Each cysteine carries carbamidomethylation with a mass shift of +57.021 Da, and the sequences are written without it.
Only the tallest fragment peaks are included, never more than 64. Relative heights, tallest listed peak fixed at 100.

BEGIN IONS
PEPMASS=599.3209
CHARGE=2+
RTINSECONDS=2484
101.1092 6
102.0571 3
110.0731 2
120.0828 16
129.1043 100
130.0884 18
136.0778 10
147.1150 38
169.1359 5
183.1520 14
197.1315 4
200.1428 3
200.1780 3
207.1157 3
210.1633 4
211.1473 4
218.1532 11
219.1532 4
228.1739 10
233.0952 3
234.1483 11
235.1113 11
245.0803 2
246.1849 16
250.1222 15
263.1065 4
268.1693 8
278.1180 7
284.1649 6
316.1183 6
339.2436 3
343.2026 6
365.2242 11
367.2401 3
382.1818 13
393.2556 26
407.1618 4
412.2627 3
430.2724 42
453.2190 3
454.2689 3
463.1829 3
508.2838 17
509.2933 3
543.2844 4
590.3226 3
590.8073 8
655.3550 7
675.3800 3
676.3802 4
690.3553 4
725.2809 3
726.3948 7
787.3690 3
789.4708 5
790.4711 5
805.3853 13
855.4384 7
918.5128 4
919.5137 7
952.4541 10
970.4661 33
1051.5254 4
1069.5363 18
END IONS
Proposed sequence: KVDEAFN[+0.9840]FVK
Conf.: 0.99
Could also be: none
PTMs: deamidation on N7
Elemental formula: C56H84N12O17
Monoisotopic mass: 1196.6077 Da
Precursor error: +16.3 ppm
Backbone bonds with an ion: 9 of 9
Protein: Small ribosomal subunit protein uS2 (rpsB, A0A1D2K665)
Residues: 49-58
Organism: Brochothrix thermosphacta
Residues the ladder does not order: none
Fragment assignments: 129.1043: y1-18 | 147.1150: y1 | 970.4661: y8 | 393.2556: y3 | 130.0884: y1-17 | 1069.5363: y9 | 508.2838: y4 | 246.1849: y2 | 120.0828: Imm-F | 805.3853: b7 | 235.1113: int. FN[+0.9840]-28 | 952.4541: b8 | 228.1739: b2 | 590.8073: precursor-17^2 | 855.4384: y7 | 726.3948: y6 | 655.3550: y5 | 316.1183: int. DEA | 343.2026: b3 | 101.1092: a1 | 211.1473: b2-17 | 1051.5254: b9 | 690.3553: b6 | 210.1633: b2-18 | 263.1065: int. FN[+0.9840] | 543.2844: b5 | 200.1780: a2 | 787.3690: b7-18 | 102.0571: Imm-E | 245.0803: int. DE

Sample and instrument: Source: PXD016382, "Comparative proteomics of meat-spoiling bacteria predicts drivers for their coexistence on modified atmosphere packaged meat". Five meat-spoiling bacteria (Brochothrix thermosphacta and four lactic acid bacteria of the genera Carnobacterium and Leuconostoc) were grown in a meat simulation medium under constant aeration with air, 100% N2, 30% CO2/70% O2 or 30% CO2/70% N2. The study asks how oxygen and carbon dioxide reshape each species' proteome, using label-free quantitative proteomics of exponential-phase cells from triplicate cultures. Sample conditions: material: bacterial cells; medium: meat simulation medium; time: exponential growth phase. Proteolysis: trypsin. Spectra were recorded on Q Exactive HF-X using HCD fragmentation.